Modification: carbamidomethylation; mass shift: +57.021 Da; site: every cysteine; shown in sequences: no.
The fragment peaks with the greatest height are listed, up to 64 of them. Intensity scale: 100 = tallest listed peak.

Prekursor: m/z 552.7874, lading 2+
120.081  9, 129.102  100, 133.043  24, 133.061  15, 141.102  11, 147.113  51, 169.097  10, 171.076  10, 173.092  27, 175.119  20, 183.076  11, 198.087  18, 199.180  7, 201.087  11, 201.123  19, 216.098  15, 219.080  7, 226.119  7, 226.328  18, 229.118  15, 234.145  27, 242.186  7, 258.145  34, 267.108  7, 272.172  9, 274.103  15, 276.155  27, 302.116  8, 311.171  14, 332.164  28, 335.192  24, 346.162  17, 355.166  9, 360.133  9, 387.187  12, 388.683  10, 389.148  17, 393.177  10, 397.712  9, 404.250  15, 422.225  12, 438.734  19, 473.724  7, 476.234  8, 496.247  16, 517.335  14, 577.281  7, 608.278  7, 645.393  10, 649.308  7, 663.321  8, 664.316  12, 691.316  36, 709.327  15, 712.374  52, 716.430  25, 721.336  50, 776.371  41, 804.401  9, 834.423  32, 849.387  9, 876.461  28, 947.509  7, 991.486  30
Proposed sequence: LDCAQLKEK
Confidence: 99%
Mods: only the fixed ones | Molecular formula: C46H81N13O16S | Monoisotopic mass: 1103.5645 Da | Mass error: -3.8 ppm | Intensity explained: 39% | From protein: 2',3'-cyclic-nucleotide 3'-phosphodiesterase (Cnp, P13233) | Residues: 155-163 | Taxon: Rattus norvegicus | Precursor neutral mass: 1103.560 Da | Residues the ladder does not order: none
Ion assignments: y1-H2O = 129.102 | imm. C(cam) = 133.043 | y1 = 147.113 | a2 = 201.123 | b2 = 229.118 | y2-H2O = 258.145 | y2 = 276.155 | internal CAQ = 360.133 | b3 = 389.148 | y3 = 404.250 | y7^2 = 438.734 | y8^2 = 496.247 | y4 = 517.335 | y5 = 645.393 | y6 = 716.430 | y7 = 876.461 | y8 = 991.486
Likely also present: EANKEHLLGSTAEEK/3 at m/z 552.61, with b2 = 201.087 | y4 = 476.234 | y5 = 577.281 | y6 = 664.316 | b6 = 709.327 | y7 = 721.336 | y8 = 834.423 | y9 = 947.509

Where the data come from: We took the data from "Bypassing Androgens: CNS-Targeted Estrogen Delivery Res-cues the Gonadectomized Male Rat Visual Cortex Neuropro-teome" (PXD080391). Sample origin: Rattus norvegicus. The study asks how androgen deprivation by orchiectomy changes the visual cortex proteome of male Brown Norway rats. It also tests whether brain-targeted estradiol delivery from DHED prodrug eye drops reverses these changes. The discovery comparison is intact (naive) versus orchiectomized rats, n=5 each; a second set compares orchiectomized rats given DHED or vehicle eye drops for 21 days. Conditions of this sample: strain: Brown Norway; material: visual cortex. Cleaved with trypsin. Source instrument: Orbitrap Exploris 480.